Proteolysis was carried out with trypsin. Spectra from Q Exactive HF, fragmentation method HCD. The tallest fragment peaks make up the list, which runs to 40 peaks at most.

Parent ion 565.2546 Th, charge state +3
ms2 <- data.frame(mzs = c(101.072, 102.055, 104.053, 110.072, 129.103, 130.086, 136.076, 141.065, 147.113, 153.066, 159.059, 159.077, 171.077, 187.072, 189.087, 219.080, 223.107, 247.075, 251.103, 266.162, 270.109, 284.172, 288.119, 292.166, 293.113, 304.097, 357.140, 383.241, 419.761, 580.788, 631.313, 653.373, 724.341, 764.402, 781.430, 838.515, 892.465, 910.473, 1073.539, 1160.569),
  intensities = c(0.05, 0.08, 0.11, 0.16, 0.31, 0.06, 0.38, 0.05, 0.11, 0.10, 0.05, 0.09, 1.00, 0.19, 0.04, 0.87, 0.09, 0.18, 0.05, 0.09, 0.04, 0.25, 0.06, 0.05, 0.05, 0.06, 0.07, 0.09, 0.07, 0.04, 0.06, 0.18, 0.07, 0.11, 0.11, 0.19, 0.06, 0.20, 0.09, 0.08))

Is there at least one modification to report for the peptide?
No modifications to list.

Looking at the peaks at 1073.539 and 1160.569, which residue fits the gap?
The residue mass of serine (S) is 87.032, which matches the gap of 87.030.

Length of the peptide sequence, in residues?
Length: 15 residues.

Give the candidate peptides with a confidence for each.
DMGETSYEQGNVVHK 99%

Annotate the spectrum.
imm Q: 101.072
imm E: 102.055
imm M: 104.053
imm H: 110.072
y1-H2O: 129.103
y1-NH3: 130.086
imm Y: 136.076
y1: 147.113
int(GE-CO): 159.077
int(TS-H2O): 171.077
int(GE): 187.072
int(TS): 189.087
a2: 219.080
int(SY-CO): 223.107
b2: 247.075
int(SY): 251.103
y2-H2O: 266.162
int(GET-H2O): 270.109
y2: 284.172
int(GET): 288.119
int(YE): 293.113
b3: 304.097
y3: 383.241
y10 2+: 580.788
y11 2+: 631.313
y6: 653.373
y13 2+: 724.341
y7-NH3: 764.402
y7: 781.430
y8-H2O: 892.465
y8: 910.473
y9: 1073.539
y10: 1160.569

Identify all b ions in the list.
b2 and b3.

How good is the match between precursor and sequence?
The m/z should be 565.2544 in theory, so the error is +0.4 ppm.

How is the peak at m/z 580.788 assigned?
m/z 580.788 is assigned as y10 2+, that is, the last 10 residues (SYEQGNVVHK), charge 2+.

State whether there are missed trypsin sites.
None were missed.